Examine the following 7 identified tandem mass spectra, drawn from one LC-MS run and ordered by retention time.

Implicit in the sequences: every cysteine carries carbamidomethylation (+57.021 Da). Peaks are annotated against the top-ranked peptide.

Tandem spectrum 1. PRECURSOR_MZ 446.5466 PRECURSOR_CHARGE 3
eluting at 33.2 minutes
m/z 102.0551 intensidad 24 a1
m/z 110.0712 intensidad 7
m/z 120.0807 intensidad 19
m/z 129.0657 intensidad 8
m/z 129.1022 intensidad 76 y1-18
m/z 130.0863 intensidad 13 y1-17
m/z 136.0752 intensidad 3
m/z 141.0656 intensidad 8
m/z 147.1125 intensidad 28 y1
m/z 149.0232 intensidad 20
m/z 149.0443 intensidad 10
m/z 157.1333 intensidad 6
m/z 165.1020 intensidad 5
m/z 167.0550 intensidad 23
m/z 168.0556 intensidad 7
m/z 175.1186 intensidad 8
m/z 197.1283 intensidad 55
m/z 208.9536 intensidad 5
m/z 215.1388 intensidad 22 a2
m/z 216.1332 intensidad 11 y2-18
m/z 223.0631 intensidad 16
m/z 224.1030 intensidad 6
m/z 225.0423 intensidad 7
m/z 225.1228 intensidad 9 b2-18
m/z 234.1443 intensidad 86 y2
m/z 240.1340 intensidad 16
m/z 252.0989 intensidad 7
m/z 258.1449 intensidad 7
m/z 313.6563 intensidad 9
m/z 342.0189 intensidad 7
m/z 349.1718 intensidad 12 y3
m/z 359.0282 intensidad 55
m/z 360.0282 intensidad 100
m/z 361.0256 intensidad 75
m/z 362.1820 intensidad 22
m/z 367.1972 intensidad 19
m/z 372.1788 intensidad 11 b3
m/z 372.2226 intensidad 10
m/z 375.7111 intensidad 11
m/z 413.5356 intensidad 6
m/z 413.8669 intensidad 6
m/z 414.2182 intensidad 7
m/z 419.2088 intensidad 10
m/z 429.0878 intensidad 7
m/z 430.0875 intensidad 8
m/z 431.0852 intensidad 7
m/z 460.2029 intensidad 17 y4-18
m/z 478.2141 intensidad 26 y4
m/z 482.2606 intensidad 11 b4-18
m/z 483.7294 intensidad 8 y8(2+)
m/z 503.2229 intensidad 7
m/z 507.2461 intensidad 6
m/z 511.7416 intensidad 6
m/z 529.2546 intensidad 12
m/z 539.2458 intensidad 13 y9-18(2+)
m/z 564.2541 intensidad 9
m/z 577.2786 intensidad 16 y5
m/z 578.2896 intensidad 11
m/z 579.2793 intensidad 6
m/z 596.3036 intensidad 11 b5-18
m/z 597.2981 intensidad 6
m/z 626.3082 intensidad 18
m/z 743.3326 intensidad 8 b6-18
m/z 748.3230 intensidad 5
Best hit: ELEKNM(+15.99)VEDSK
Probability correct: 99%
Alternative assignments: none
PTMs: oxidation on M6
Theoretical neutral mass: 1336.6180 Da
Explained intensity: 37%
Protein: Structural maintenance of chromosomes protein 2 (SMC2, O95347)
Species: Homo sapiens
Residues whose order the peaks leave open: E1-E3, K4-M6

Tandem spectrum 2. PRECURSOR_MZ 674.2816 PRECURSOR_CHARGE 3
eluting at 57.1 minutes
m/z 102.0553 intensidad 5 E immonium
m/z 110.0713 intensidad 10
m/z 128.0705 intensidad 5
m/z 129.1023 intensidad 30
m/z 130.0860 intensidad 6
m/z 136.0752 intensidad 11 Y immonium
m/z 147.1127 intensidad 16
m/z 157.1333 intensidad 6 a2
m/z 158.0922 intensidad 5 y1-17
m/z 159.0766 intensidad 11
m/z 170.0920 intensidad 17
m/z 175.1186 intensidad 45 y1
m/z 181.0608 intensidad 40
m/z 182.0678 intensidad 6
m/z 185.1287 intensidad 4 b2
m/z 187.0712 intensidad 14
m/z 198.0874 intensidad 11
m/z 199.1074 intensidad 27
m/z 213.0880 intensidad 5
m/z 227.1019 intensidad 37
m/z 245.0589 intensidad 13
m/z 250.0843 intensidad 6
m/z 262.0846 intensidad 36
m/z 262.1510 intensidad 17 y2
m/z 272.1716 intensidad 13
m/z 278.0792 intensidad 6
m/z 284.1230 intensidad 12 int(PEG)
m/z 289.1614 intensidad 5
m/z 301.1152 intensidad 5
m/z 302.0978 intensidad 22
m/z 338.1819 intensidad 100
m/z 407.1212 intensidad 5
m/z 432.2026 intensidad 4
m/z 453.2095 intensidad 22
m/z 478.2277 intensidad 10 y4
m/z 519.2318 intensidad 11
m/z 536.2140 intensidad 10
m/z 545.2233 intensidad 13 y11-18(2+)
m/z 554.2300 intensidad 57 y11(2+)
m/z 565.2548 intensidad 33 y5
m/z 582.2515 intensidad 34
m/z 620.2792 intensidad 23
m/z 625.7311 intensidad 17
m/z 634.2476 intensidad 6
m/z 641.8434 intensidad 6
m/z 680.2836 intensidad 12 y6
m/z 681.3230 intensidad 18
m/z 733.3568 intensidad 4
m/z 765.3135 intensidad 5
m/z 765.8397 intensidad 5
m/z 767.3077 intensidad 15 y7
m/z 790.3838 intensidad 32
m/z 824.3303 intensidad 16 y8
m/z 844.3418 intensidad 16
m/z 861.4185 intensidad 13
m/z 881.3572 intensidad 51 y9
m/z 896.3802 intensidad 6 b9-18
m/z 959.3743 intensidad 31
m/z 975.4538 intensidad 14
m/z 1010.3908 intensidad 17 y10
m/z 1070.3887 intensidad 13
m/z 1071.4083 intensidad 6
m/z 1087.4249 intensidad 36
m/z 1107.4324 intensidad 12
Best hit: LATM(+15.99)YSSGSPEGGSDSSESR
Probability correct: 90%
Alternative assignments: none
PTMs: oxidation on M4
Theoretical neutral mass: 2019.8327 Da
Explained intensity: 30%
Protein: E3 ubiquitin-protein ligase HECTD1 (HECTD1, Q9ULT8)
Species: Homo sapiens
Residues whose order the peaks leave open: L1-A2, T3-S9, S17-E18

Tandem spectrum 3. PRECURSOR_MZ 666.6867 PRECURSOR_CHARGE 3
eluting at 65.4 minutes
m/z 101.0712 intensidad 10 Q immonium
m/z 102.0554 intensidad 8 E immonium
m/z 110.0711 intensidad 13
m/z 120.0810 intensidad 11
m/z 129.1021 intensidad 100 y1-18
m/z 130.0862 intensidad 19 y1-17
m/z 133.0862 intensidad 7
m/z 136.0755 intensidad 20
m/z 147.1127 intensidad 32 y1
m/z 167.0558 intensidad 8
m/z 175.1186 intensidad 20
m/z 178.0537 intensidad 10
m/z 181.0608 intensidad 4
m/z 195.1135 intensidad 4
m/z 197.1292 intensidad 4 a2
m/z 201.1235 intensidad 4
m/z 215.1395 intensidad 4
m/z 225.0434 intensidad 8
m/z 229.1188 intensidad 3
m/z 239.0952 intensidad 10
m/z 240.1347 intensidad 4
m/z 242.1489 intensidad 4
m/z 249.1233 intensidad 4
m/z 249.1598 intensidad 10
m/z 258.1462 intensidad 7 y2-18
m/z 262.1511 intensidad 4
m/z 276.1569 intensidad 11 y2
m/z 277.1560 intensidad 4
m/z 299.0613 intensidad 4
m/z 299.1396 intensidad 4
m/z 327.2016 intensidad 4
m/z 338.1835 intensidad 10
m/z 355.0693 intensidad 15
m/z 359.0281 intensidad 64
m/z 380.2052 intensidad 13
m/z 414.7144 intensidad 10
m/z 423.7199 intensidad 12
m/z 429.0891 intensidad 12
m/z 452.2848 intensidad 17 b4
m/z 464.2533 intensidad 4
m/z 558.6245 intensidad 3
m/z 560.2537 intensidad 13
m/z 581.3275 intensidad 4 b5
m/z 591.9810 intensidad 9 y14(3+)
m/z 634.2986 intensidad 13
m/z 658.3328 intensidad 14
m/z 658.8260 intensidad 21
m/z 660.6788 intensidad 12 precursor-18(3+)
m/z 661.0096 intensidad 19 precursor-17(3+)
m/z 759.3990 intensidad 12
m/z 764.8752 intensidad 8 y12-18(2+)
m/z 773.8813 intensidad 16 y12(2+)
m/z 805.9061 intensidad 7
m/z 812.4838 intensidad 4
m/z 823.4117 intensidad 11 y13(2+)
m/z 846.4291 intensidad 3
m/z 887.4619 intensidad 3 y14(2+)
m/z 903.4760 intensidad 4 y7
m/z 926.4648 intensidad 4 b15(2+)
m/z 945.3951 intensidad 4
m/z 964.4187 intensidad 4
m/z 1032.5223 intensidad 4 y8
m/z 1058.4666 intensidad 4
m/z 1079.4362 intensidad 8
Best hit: (-17.03)-QLKVEEQKEEQKELEK
Probability correct: 99%
Alternative assignments: none
PTMs: cyclisation to pyroglutamate on the N-terminus
Theoretical neutral mass: 1997.0317 Da
Explained intensity: 42%
Protein: Cell division cycle and apoptosis regulator protein 1 (CCAR1, Q8IX12)
Species: Homo sapiens
Residues whose order the peaks leave open: Q1-L2, E6-K8, E10-L14

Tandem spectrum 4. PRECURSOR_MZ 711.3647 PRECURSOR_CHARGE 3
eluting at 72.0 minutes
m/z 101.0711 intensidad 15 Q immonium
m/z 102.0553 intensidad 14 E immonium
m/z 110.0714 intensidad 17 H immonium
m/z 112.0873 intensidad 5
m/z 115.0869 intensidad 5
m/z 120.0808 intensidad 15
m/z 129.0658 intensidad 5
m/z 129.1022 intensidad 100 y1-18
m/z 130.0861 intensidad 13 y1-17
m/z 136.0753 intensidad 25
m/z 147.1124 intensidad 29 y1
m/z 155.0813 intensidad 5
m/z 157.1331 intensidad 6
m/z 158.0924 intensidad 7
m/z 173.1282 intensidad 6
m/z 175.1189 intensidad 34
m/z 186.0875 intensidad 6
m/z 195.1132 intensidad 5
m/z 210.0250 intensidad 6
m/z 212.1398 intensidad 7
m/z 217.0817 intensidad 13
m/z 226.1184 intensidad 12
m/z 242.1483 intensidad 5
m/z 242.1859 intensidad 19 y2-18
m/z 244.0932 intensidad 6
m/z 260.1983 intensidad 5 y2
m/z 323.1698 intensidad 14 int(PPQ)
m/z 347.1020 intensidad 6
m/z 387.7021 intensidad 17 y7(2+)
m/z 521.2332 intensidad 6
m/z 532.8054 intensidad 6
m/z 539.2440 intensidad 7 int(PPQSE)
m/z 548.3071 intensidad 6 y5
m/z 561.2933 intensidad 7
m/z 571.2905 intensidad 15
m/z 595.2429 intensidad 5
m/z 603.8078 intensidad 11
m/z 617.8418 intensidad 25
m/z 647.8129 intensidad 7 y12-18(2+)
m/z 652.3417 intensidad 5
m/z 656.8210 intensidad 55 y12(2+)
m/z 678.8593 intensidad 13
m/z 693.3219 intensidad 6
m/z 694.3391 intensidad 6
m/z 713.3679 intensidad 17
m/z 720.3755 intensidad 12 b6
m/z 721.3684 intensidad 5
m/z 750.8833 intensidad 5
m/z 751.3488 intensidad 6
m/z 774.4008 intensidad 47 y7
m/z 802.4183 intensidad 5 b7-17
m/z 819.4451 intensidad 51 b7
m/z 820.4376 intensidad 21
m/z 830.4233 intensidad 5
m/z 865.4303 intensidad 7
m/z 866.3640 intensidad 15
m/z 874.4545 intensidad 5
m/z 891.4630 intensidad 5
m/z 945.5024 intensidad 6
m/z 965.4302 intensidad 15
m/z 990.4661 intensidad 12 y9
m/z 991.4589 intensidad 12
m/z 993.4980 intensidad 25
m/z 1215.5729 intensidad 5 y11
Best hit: LLNNHQVPPQSEPESNSLK as its M+1 isotope
Probability correct: 90%
Alternative assignments: none
PTMs: none
Theoretical neutral mass: 2130.0705 Da
Explained intensity: 51%
Protein: MORC family CW-type zinc finger protein 3 (MORC3, Q14149)
Species: Homo sapiens
Residues whose order the peaks leave open: L1-Q6, P9-Q10, S11-E12, P13-E14, S15-S17

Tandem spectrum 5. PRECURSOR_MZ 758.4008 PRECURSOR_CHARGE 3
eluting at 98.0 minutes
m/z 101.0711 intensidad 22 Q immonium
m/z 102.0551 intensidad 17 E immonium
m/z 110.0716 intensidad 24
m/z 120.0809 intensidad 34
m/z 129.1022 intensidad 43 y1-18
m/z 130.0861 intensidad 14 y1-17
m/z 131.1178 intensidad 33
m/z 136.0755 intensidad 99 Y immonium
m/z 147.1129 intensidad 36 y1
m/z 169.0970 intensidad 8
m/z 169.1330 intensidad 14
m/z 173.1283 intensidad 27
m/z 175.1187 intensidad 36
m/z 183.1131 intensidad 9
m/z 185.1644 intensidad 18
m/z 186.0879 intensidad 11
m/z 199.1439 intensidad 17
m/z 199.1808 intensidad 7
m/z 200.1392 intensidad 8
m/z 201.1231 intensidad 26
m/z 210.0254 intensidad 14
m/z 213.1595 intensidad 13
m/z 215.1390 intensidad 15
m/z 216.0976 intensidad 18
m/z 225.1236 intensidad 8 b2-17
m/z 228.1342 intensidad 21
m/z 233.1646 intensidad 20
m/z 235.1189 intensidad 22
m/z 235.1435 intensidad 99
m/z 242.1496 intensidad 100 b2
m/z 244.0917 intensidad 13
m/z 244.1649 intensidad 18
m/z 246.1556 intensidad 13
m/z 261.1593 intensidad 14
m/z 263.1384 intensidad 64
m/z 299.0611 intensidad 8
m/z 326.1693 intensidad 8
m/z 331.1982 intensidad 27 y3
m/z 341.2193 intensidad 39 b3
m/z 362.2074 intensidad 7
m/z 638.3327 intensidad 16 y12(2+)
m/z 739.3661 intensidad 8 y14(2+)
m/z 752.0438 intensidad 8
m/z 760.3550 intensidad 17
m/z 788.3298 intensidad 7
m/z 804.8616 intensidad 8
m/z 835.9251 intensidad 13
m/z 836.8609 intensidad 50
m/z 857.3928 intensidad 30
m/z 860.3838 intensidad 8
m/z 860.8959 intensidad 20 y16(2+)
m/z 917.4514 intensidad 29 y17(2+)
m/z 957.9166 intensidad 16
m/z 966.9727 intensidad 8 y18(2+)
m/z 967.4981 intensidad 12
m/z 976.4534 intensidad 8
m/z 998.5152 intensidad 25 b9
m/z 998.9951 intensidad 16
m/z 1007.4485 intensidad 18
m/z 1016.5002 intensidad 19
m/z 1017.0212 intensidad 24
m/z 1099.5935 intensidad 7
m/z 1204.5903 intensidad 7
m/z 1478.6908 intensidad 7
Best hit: LQVVLNESN(+0.98)ADTYAGRPLPSK
Probability correct: 85%
Alternative assignments: none
PTMs: deamidation on N9
Theoretical neutral mass: 2272.1699 Da
Explained intensity: 36%
Protein: Structural maintenance of chromosomes flexible hinge domain-containing protein 1 (SMCHD1, A6NHR9)
Species: Homo sapiens
Residues whose order the peaks leave open: L1-Q2, N6-E7, S8-N9, A10-L18, P19-S20

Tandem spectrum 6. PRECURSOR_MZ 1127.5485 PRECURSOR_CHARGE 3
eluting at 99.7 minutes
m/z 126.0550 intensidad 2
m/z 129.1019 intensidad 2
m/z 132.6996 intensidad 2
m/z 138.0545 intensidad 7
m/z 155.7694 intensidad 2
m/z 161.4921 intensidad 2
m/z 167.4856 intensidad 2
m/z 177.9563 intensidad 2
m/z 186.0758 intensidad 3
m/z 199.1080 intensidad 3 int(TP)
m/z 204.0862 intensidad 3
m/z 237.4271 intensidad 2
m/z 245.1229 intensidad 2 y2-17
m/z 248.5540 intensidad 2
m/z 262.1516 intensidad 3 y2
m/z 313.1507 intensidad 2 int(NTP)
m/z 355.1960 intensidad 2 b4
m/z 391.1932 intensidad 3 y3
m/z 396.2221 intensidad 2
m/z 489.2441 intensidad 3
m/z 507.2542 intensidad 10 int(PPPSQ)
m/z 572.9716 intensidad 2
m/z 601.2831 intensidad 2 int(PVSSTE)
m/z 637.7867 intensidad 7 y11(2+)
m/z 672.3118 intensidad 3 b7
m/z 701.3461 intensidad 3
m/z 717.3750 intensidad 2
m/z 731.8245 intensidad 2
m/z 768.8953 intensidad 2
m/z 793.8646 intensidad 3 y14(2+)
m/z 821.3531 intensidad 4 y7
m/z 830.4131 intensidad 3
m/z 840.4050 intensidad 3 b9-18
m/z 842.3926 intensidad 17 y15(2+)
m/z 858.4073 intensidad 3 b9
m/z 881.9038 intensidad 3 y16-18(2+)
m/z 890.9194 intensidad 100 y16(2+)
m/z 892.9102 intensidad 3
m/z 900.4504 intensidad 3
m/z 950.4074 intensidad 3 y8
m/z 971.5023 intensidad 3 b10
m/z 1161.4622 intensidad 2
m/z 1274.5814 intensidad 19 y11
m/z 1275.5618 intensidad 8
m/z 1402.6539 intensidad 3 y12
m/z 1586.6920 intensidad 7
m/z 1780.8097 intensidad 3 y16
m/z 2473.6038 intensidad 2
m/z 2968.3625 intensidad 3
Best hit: APVSSTESVIQSNTPTPPPSQPLNETAEEESR as its M+1 isotope
Probability correct: 90%
Alternative assignments: none
PTMs: none
Theoretical neutral mass: 3378.6063 Da
Explained intensity: 72%
Protein: Echinoderm microtubule-associated protein-like 4 (EML4, Q9HC35)
Species: Homo sapiens
Residues whose order the peaks leave open: A1-S4, S5-E7, S8-V9, Q11-T16, P19-S20, P22-N24, T26-E29, S31-R32

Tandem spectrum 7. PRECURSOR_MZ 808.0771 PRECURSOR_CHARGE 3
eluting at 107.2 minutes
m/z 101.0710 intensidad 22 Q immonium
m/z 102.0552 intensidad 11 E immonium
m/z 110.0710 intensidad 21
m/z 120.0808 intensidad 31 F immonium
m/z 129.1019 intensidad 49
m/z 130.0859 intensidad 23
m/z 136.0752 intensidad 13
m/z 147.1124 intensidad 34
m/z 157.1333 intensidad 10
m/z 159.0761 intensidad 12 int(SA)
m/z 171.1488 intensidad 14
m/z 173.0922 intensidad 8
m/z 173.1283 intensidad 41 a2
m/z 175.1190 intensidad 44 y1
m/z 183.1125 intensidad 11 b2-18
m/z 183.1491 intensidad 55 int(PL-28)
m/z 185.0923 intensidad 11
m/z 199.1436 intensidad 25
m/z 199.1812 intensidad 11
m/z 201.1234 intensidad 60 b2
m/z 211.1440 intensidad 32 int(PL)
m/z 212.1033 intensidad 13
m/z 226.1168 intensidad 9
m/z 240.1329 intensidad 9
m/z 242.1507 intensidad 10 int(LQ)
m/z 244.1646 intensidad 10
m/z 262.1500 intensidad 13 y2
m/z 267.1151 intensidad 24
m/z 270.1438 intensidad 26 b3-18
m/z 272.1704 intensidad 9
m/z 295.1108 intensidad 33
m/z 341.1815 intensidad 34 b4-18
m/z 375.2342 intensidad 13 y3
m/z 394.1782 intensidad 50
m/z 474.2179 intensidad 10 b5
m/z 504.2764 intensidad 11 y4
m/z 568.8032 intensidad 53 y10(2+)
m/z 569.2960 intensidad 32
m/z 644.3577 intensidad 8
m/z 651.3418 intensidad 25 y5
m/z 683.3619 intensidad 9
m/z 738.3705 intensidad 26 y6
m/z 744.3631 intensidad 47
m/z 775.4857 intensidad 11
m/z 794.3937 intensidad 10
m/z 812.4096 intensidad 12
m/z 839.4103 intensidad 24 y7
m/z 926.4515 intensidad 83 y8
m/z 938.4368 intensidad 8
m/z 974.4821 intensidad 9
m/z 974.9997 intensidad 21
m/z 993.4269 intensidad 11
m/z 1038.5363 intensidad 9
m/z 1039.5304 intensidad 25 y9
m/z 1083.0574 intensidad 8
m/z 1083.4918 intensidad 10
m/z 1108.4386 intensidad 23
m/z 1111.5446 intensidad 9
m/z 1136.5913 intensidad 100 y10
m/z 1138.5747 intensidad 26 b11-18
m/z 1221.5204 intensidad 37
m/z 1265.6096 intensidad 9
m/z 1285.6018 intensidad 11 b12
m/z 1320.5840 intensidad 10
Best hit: ISSADPDKLQTEPLSTSFEISR as its M+1 isotope
Probability correct: 90%
Alternative assignments: none
PTMs: none
Theoretical neutral mass: 2420.2071 Da
Explained intensity: 55%
Protein: Kinesin-like protein KIF20B (KIF20B, Q96Q89)
Species: Homo sapiens
Residues whose order the peaks leave open: I1-S2, S3-D5, P6-E12

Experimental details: Sample source (organism): Homo sapiens. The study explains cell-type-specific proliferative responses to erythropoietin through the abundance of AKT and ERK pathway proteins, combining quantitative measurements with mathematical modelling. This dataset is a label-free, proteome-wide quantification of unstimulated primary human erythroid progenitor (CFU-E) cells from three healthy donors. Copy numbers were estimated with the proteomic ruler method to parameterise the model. Sample details: strain: primary erythroid progenitor (CFU-E) cells; material: whole cell lysate; clinical group: healthy donor; treatment: unstimulated, growth factor deprived; method: label-free LC-MS/MS, Q Exactive. Digestion of the proteins employed trypsin. Tandem mass spectra were obtained by HCD.